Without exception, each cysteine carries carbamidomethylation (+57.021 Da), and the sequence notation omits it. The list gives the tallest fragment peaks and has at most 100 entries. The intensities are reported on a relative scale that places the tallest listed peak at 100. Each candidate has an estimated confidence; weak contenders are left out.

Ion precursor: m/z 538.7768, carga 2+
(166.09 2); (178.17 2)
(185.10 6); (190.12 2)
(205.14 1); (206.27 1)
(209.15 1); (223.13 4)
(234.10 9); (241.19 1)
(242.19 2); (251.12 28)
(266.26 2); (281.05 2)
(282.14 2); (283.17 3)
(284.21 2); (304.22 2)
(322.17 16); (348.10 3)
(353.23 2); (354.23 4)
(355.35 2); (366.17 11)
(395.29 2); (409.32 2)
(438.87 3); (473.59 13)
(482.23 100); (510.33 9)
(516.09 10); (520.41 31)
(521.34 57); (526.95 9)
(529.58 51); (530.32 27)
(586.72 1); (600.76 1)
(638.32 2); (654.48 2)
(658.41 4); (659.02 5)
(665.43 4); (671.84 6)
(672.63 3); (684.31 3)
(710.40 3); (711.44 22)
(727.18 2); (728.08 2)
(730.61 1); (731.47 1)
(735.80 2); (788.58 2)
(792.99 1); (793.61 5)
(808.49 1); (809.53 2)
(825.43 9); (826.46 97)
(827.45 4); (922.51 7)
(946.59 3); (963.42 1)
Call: IHDGELQEK(+8) (confident)
PTMs: a heavy SILAC label on K9
Chemical formula: C39[13C]6H73N11[15N]2O17
Share of listed intensity explained: 59%
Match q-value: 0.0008
Source protein: Aspartate--tRNA ligase (aspS, A6QHH2)
Protein's organism: Staphylococcus aureus
Precursor neutral mass: 1075.539 Da
Residues the ladder does not order: E5-L6
Peak identities:
223.13,a2
234.10,b2-NH3
251.12,b2
266.26,y2-H2O
348.10,b3-H2O
366.17,b3
473.59,y8-H2O^2+
482.23,y8^2+
529.58,precursor-H2O^2+
654.48,y5
665.43,b6
711.44,y6
793.61,b7
809.53,y7-NH3
826.46,y7
827.45,y7 isotope
922.51,b8
946.59,y8-NH3

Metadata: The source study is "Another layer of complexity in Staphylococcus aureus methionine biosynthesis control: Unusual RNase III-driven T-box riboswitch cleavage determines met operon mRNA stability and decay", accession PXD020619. Sample: Staphylococcus aureus subsp. aureus str. Newman. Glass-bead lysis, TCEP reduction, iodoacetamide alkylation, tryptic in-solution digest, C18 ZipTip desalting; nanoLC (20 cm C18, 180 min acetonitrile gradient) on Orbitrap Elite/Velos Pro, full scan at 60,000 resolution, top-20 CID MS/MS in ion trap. Recorded for this sample: strain: Newman; material: cells; medium: chemically defined medium without methionine; treatment: methionine addition after methionine deprivation; dose: 10 mM methionine. Digestion enzyme: trypsin. Fragment m/z values are accurate only to about 0.5.